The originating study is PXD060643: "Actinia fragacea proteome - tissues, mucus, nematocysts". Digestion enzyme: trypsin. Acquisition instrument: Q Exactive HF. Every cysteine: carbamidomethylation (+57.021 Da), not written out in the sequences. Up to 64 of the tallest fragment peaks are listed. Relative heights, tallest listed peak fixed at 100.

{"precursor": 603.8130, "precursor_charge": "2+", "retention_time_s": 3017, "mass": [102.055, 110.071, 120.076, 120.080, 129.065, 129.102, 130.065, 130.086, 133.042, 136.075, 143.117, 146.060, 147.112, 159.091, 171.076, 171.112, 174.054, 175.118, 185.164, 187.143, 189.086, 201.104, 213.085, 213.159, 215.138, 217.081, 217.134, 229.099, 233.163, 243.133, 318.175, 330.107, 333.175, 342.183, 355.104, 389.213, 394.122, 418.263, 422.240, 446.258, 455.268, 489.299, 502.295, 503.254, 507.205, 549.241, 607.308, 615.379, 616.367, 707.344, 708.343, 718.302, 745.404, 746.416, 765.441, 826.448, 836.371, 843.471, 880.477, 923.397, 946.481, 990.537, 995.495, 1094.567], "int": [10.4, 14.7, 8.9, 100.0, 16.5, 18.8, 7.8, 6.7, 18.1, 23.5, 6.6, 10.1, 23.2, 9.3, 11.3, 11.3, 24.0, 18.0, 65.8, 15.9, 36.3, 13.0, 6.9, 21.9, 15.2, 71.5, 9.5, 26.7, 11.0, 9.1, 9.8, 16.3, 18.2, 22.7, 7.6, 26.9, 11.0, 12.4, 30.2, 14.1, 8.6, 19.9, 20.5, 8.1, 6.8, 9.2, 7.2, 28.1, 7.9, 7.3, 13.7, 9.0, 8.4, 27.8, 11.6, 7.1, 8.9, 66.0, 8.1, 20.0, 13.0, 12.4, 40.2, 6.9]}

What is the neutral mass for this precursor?
M = (m/z − 1.00728) × 2 = 1205.611 Da.

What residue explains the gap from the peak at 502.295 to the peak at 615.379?
The gap equals 113.084 and corresponds to leucine or isoleucine (L/I), which has a residue mass of 113.084.

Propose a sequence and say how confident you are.
SEFPMIIAGNK (firm)

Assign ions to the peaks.
102.055 [immonium E], 120.080 [immonium F], 129.065 [internal-AG], 129.102 [y1-H2O], 130.086 [y1-NH3], 147.112 [y1], 189.086 [a2], 201.104 [internal-PM-CO], 217.081 [b2], 229.099 [internal-PM], 318.175 [y3], 342.183 [internal-PMI], 389.213 [y4], 422.240 [y8++], 455.268 [internal-PMII], 502.295 [y5], 615.379 [y6], 746.416 [y7], 826.448 [y8-NH3], 843.471 [y8], 990.537 [y9]

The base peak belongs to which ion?
Ion: immonium F. m/z: 120.080. Corresponds to the immonium ion of phenylalanine.